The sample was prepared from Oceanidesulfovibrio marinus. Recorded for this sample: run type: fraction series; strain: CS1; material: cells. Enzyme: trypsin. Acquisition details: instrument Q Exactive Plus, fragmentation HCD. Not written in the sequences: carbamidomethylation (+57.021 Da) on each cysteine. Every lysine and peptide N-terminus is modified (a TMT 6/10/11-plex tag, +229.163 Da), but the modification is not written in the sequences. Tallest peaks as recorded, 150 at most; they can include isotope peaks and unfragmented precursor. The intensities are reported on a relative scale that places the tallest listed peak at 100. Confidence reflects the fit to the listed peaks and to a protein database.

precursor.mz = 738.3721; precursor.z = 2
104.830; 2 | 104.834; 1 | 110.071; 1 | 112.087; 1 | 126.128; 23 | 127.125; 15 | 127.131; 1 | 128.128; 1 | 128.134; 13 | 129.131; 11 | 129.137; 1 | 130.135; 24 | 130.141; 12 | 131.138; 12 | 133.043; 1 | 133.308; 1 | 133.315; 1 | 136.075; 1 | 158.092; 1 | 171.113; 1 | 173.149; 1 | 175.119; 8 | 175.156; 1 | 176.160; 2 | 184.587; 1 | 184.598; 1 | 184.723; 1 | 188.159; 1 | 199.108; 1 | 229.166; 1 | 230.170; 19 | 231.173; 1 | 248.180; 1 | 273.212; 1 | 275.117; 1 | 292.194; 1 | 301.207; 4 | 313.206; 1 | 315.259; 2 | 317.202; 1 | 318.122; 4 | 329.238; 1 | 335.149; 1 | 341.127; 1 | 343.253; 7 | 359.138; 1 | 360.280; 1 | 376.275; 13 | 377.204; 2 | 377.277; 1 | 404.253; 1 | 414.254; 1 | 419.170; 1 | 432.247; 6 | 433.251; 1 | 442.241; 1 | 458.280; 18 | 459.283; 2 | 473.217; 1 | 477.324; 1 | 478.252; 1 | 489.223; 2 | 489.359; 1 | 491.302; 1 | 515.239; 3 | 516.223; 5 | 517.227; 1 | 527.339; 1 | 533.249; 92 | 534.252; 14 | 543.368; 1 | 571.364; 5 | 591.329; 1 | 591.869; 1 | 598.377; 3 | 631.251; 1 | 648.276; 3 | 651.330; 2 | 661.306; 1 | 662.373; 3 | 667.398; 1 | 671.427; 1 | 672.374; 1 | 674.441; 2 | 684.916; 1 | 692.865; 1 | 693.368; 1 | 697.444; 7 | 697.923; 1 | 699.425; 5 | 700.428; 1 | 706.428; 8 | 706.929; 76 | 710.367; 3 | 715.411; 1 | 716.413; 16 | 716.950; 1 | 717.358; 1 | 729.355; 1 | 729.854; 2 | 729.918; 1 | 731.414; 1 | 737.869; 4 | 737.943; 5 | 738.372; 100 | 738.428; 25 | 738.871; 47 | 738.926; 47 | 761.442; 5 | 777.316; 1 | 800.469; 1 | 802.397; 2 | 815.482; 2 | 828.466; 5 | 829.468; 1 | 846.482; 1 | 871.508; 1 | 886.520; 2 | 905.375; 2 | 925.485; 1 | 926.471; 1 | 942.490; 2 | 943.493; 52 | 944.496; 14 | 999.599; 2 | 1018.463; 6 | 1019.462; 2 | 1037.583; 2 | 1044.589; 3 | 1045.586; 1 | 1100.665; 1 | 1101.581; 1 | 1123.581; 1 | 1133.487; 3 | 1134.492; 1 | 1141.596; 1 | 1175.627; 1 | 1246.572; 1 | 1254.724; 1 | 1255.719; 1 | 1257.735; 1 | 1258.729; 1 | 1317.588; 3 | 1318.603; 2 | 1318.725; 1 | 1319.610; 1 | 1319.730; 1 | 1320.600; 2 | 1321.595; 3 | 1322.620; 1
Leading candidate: LDLQEDPTCR
Chance of being right: 99%
Mass error: +0.5 ppm | Explained intensity: 63% | Backbone bonds with an ion: 8 of 9 | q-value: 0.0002 | Neutral mass: 1474.730 Da | Residues the ladder does not order: P7-T8
Peak labels:
175.119  y_1
335.149  y_2
533.249  y_4
648.276  y_5
777.316  y_6
905.375  y_7
1018.463  y_8
1133.487  y_9
343.253  b_1
458.280  b_2
571.364  b_3
699.425  b_4
828.466  b_5
943.493  b_6
1141.596  b_8
158.092  y_1-17
318.122  y_2-17
419.170  y_3-17
515.239  y_4-18
516.223  y_4-17
631.251  y_5-17
925.485  b_6-18
926.471  b_6-17
1123.581  b_8-18
315.259  a_1
543.368  a_3
671.427  a_4
800.469  a_5
729.854  parent-17(2+)
738.372  parent(2+)
171.113  internal PT-28
199.108  internal PT
341.127  internal PTC-18
359.138  internal PTC
112.087  R-17 immonium
133.043  C(cam) immonium
230.170  cleaved tag
126.128  tag reporter
127.125  tag reporter
127.131  tag reporter
128.128  tag reporter
128.134  tag reporter
129.131  tag reporter
129.137  tag reporter
130.135  tag reporter
130.141  tag reporter
131.138  tag reporter
231.173  cleaved tag M+1
459.283  b_2 M+1
517.227  y_4-17 M+1
534.252  y_4 M+1
700.428  b_4 M+1
738.871  parent(2+) M+1
829.468  b_5 M+1
944.496  b_6 M+1
1019.462  y_8 M+1
1134.492  y_9 M+1
Apparently also in the isolation window: M[Oxidation]TLAVPQDK (2+, m/z 738.93): y_1 376.275, b_2 478.252, y_2 491.302, b_4 662.373, y_4 716.413, b_5 761.442, y_5 815.482, y_6 886.520, y_7 999.599, b_8 1101.581